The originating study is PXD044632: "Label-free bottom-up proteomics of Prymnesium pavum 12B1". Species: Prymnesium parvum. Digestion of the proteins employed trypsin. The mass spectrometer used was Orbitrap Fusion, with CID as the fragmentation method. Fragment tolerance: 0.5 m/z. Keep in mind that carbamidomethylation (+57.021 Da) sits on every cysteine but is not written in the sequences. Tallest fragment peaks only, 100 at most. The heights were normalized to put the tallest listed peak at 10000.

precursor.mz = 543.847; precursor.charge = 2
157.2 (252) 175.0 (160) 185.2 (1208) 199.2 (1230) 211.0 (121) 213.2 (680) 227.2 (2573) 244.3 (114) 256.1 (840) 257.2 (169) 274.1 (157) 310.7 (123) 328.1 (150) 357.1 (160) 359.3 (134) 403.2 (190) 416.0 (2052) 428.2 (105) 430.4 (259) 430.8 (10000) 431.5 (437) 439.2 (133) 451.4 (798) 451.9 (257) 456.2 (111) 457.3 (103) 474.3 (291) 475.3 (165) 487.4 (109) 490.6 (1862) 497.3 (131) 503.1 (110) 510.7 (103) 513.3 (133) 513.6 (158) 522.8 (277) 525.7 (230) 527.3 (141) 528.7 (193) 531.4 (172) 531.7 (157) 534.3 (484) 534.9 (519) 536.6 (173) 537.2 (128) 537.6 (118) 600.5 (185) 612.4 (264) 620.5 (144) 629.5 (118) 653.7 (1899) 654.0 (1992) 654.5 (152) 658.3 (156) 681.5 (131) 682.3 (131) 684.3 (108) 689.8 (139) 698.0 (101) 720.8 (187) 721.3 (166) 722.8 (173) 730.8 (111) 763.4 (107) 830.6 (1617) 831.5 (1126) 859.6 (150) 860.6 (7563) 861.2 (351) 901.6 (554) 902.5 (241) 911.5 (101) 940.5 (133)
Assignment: ILPYIQIVK
Probability: 90%
Close rivals: none found
Mods: none; Molecular formula: C54H91N11O12; Calculated mass: 1085.6849 Da; Intensity explained: 47%; Bonds covered: 1 of 8; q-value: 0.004; Protein: Thioredoxin domain-containing protein (AB1Y20_016309, A0AB34IG10); Taxon: Prymnesium parvum; Precursor neutral mass: 1085.679 Da; Stretches of unproven order: P3-K9
Fragment ions: 430.8 is y7 2+, 860.6 is y7, 227.2 is b2, 199.2 is a2, 534.9 is precursor-H2O 2+